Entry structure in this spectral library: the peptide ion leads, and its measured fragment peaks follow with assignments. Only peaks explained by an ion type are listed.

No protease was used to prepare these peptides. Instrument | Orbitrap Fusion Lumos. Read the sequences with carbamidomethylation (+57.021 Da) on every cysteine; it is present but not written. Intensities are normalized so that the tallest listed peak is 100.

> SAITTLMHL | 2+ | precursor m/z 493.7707
110.0710 : 47 = imm(H)
131.0812 : 37 = a2
132.1011 : 29 = y1
159.0754 : 25 = b2
269.1601 : 56 = y2
400.1992 : 27 = y3
513.2823 : 22 = y4
614.3295 : 35 = y5
697.3695 : 17 = y6-H2O
715.3766 : 100 = y6
828.4608 : 25 = y7
P(correct): 99%

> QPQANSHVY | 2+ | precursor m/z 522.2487
101.0708 : 4 = a1
110.0711 : 7 = imm(H)
136.0755 : 3 = imm(Y)
182.0806 : 6 = y1
209.0916 : 17 = b2-NH3
225.0975 : 4 = int. SH
226.1180 : 2 = b2
237.1337 : 2 = int. HV
281.1481 : 6 = y2
324.1655 : 4 = int. SHV
337.1493 : 42 = b3-NH3
339.1399 : 5 = int. NSH
382.1789 : 3 = b7++
408.1859 : 3 = b4-NH3
410.1764 : 4 = int. ANSH
418.2066 : 8 = y3
438.2080 : 6 = int. NSHV
505.2387 : 9 = y4
602.2558 : 4 = y5-NH3
608.2770 : 12 = b6-H2O
619.2814 : 19 = y5
635.2853 : 2 = int. PQANSH
673.2928 : 3 = y6-NH3
690.3184 : 23 = y6
745.3351 : 100 = b7-H2O
800.3664 : 11 = y7-H2O
801.3510 : 19 = y7-NH3
818.3762 : 10 = y7
844.3967 : 24 = b8-H2O
862.4136 : 6 = b8
915.4285 : 8 = y8
P(correct): 99%